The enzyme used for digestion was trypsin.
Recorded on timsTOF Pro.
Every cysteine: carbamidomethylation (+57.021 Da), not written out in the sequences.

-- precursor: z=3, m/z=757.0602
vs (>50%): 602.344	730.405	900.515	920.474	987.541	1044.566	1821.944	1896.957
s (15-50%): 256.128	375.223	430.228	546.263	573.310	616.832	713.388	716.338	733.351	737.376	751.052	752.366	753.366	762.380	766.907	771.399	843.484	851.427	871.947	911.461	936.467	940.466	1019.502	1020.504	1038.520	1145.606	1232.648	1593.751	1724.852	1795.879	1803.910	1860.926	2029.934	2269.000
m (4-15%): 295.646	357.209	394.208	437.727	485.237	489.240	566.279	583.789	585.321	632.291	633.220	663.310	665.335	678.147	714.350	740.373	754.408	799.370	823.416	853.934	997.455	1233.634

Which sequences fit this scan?
VSSVGPPGGPTTSTGSGIQQVEVK 0.99

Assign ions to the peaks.
b3-H2O at 256.128, y3-H2O at 357.209, y3 at 375.223, b5 at 430.228, int QQVE at 485.237, y11 2+ at 573.310, y5-NH3 at 585.321, y5 at 602.344, y12 2+ at 616.832, y6-NH3 at 713.388, y6 at 730.405, parent-H2O 3+ at 751.052, y17 2+ at 823.416, y7 at 843.484, y18 2+ at 871.947, y8 at 900.515, y19-H2O 2+ at 911.461, y19 2+ at 920.474, b11 at 936.467, y20-NH3 2+ at 940.466, y9 at 987.541, b12-H2O at 1019.502, b12-H2O 13C at 1020.504, y10 at 1044.566, y11 at 1145.606, y12 at 1232.648, y18-H2O at 1724.852, b20 at 1795.879, y19-H2O at 1821.944, y20 at 1896.957

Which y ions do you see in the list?
y3, y5, y6, y7, y8, y9, y10, y11, y12, y17, y18, y19 and y20.

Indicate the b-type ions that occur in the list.
b5, b11 and b20.

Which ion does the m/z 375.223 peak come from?
The peak at m/z 375.223 is the ion y3, which here means the last 3 residues (EVK), charge 1+.

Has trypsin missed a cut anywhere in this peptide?
No missed cleavages.